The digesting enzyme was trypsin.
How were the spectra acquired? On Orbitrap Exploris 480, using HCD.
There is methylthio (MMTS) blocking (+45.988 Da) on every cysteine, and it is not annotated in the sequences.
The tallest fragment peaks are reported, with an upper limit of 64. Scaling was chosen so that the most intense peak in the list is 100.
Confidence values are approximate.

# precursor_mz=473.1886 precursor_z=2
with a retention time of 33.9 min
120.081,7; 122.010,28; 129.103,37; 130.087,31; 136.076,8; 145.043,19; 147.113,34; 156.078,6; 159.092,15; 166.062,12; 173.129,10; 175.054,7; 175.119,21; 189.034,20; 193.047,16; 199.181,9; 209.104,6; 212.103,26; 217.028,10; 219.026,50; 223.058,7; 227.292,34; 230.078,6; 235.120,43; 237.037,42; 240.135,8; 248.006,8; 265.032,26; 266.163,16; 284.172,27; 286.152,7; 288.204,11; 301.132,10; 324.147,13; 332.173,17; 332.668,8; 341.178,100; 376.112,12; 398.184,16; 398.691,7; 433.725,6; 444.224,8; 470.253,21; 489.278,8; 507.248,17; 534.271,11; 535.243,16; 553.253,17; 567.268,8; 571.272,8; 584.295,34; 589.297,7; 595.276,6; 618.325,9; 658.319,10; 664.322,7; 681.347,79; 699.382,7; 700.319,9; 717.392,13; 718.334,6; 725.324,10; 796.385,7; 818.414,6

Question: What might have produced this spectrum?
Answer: CDPNWHK, probability 99%

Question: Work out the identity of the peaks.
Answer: y5++ = 341.178 | y5 = 681.347 | a2 = 237.037 | y1-H2O = 129.103 | y1 = 147.113 | y4 = 584.295 | y1-NH3 = 130.087 | a1 = 122.010 | y2 = 284.172 | int. PN = 212.103 | b2 = 265.032 | y3 = 470.253 | y2-H2O = 266.163 | int. PNW = 398.184 | int. PNWH = 535.243 | imm W = 159.092 | int. WH = 324.147 | int. NW = 301.132 | y5-NH3++ = 332.668 | y4-NH3 = 567.268 | y6++ = 398.691 | y5-NH3 = 664.322

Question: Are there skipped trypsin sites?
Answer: Zero.

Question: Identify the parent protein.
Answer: Probable pectate lyase 1 (At1g04680, Q940Q1), residues 89 to 95.